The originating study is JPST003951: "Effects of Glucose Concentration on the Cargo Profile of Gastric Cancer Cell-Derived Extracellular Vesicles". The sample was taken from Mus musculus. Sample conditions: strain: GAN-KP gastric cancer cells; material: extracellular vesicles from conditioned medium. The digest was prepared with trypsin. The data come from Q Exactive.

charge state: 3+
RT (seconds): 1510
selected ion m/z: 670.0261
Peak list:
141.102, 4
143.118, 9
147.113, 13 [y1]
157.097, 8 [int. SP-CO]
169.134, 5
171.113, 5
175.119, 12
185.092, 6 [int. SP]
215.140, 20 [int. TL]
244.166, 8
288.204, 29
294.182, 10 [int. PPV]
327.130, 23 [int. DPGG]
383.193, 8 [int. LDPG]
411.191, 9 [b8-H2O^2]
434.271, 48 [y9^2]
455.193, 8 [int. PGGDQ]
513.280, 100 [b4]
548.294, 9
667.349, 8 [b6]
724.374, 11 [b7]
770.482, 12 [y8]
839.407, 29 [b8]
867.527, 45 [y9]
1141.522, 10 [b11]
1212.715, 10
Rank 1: RQLDPGGDQSSPPVTLAAAK, strong, 90%
PTMs: none; Theoretical neutral mass: 2007.0385 Da; Matched intensity: 80%; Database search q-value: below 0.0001; Protein: Integrin alpha-3 (Itga3, Q62470); Protein positions: 877-896; Species: Mus musculus; Observed mass: 2007.056 Da; Residues whose order the peaks leave open: R1-D4, P5-G6, Q9-S11, P13-A19